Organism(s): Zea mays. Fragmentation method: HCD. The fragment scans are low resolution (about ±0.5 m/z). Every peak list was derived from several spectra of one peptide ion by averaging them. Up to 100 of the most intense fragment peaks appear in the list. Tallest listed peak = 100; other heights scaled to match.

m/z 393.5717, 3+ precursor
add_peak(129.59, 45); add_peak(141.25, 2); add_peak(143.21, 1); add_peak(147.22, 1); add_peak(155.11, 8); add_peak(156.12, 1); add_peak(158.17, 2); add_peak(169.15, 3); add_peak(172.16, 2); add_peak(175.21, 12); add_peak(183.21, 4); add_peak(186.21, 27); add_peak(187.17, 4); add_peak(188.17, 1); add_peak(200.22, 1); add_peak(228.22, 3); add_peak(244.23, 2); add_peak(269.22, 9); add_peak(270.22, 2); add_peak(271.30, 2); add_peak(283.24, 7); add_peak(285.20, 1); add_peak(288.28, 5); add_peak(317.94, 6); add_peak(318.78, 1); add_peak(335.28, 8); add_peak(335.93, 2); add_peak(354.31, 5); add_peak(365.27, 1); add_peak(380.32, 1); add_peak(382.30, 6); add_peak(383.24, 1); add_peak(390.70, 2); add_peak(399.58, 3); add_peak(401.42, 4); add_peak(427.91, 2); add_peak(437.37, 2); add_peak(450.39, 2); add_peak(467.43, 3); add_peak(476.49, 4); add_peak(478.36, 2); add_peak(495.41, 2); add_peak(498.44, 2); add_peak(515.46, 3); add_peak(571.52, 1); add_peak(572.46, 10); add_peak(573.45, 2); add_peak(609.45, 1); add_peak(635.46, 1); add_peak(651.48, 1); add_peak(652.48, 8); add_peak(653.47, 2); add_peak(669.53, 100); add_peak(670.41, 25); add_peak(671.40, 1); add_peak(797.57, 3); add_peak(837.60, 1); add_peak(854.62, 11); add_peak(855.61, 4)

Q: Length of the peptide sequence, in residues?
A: Length: 12 residues.

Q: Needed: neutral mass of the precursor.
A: The value is 1177.693 Da, the product of (m/z − 1.00728) and 3.

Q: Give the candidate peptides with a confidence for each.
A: GAVPGKPGNLLR
Posterior probability: 99%

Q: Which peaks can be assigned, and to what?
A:
175.21	y1+
288.28	y2+
401.42	y3+
515.46	y4+
572.46	y5+
669.53	y6+
335.28	y6++
797.57	y7+
399.58	y7++
854.62	y8+
427.91	y8++
476.49	y9++
228.22	b3+
382.30	b5+
652.48	y6-NH3+
354.31	a5+
383.24	b5+ 13C
573.45	y5+ 13C
653.47	y6-NH3+ 13C
670.41	y6+ 13C
855.61	y8+ 13C

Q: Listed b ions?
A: b3 and b5.